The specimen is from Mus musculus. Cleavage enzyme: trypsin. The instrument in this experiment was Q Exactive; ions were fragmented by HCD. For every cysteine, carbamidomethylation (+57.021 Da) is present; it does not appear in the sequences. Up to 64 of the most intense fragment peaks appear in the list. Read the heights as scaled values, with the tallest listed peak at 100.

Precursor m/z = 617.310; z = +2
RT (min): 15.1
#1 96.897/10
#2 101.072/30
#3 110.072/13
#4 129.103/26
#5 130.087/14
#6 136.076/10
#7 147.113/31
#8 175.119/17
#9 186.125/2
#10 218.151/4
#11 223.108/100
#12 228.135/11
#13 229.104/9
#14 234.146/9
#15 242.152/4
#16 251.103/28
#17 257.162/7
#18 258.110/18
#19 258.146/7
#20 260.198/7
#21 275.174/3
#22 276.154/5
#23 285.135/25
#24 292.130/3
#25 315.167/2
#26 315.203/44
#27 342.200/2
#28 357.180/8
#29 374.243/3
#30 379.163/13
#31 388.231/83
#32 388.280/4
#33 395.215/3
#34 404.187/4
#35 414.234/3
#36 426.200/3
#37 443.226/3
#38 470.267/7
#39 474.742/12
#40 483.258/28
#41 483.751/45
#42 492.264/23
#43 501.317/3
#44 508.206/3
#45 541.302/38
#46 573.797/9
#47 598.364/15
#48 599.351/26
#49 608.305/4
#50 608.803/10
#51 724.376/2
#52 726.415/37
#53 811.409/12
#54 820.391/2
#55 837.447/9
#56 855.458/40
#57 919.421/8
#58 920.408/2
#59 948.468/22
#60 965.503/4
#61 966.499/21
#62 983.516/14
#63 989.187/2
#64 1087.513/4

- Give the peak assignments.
  y1 +K 147.113
y2 +A 218.151
y3 +P 315.203
y5 +PE 541.302
y7 +GK 726.415
y8 +E 855.458
y9 +Q 983.516
y9^2+ 492.264
y10^2+ +Y 573.797
b2 +SY 251.103
b3 +Q 379.163
b4 +E 508.206
b8 919.421
b10 +PA 1087.513
y1-H2O 129.103
y1-NH3 130.087
y8-H2O 837.447
y9-H2O 965.503
y9-NH3 966.499
y9-H2O^2+ 483.258
y9-NH3^2+ 483.751
a2 223.108
precursor-H2O^2+ 608.305
precursor-NH3^2+ 608.803
int GK 186.125
int QE 258.110
int YQ 292.130
int EGK 315.167
int QEGK 443.226
Q immonium 101.072
Y immonium 136.076

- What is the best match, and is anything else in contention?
  SYQEGKPEPAK
Estimated probability: 0.99
Other candidates: nothing close

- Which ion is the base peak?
  The ion a2 gives the peak at m/z 223.108; it corresponds to the first 2 residues (SY), charge 1+, minus CO.

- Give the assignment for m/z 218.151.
  That's y2 at m/z 218.151, in other words the last 2 residues (AK), charge 1+.

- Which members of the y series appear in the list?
  y1, y2, y3, y5, y7, y8, y9 and y10.